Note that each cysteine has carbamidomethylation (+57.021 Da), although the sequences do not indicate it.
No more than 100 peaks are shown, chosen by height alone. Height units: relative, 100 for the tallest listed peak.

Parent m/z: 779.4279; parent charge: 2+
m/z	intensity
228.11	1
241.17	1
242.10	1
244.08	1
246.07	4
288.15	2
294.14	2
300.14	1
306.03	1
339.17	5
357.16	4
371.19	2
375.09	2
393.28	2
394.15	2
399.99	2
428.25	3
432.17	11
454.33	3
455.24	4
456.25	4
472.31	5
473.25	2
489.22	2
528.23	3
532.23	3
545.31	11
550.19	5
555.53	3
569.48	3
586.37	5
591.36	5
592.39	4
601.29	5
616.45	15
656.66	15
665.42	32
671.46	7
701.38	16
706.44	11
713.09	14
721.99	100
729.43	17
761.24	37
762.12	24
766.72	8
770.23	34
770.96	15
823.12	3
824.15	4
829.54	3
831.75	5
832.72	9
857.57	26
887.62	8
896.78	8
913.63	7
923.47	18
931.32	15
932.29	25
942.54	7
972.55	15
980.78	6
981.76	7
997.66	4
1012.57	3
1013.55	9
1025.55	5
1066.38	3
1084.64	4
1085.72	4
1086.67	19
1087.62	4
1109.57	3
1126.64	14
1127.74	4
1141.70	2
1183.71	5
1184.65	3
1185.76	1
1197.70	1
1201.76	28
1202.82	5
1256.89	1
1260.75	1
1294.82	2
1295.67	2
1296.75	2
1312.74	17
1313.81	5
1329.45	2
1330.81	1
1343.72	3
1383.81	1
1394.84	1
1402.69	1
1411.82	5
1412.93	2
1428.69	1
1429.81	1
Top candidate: DLKDNDKLALGEVK (0.50) / DLKDNDKIALGEVK (0.50)
Mass alone cannot separate the I and L versions.
Measured neutral mass: 1556.841 Da
Assigned peaks for the leading candidate: 246.07: y2, 339.17: b3-H2O, 432.17: y4, 454.33: b4-H2O, 455.24: b4-NH3, 472.31: b4, 473.25: b4 isotope, 528.23: y5-NH3, 545.31: y5, 586.37: b5, 616.45: y6, 665.42: y12 2+, 701.38: b6, 706.44: b13 2+, 713.09: y13-H2O 2+, 721.99: y13 2+, 729.43: y7, 770.23: parent-H2O 2+, 829.54: b7, 857.57: y8, 942.54: b8, 972.55: y9, 1013.55: b9, 1086.67: y10, 1087.62: y10 isotope, 1109.57: b10-NH3, 1126.64: b10, 1127.74: b10 isotope, 1201.76: y11, 1202.82: y11 isotope, 1312.74: b12, 1313.81: b12 isotope, 1411.82: b13, 1412.93: b13 isotope

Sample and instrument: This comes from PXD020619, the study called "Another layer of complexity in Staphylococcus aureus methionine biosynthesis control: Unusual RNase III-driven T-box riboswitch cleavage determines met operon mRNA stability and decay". The sample material stems from Staphylococcus aureus subsp. aureus str. Newman. Experimental condition: strain: Newman; material: cells; medium: chemically defined medium without methionine; treatment: methionine addition after methionine deprivation; dose: 10 mM methionine. The digesting enzyme was trypsin. Fragments were measured at unit resolution, so match them within 0.5 m/z.